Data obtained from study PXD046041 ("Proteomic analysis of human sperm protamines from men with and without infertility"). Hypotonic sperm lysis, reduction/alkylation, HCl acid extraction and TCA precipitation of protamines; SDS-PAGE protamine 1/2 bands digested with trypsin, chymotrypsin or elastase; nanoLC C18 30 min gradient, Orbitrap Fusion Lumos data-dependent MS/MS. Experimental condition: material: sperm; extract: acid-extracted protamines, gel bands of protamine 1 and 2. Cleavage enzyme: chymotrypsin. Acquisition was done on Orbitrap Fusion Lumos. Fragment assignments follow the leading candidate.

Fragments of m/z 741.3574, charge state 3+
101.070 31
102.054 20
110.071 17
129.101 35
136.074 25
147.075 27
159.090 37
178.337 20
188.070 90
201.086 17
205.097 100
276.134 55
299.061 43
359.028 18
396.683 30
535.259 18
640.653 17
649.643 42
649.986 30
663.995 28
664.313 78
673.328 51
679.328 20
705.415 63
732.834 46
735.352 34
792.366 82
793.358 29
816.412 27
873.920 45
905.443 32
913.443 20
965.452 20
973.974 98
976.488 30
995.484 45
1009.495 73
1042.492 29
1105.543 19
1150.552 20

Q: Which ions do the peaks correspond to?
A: {"205.097": "y1", "973.974": "b16^2", "792.366": "b6", "664.313": "b5", "1009.495": "b17^2", "276.134": "y2", "873.920": "b14^2", "159.090": "immonium W", "735.352": "precursor-H2O^3", "905.443": "b7", "101.070": "immonium Q", "396.683": "b6^2", "976.488": "b8", "816.412": "b13^2", "136.074": "immonium Y", "102.054": "immonium E", "965.452": "b16-NH3^2", "1105.543": "b9", "535.259": "b4", "201.086": "int AE"}

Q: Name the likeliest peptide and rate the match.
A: {"RSQYEQLAEQNRKDAEAW": 0.99}

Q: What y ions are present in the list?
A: y1 and y2.

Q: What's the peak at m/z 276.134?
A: m/z 276.134 is y2: the last 2 residues (AW), charge 1+.

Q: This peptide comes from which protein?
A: Keratin, type I cytoskeletal 10 (KRT10, P13645), residues 322 to 339.

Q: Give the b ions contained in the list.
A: b4, b5, b6, b7, b8, b9, b13, b14, b16 and b17.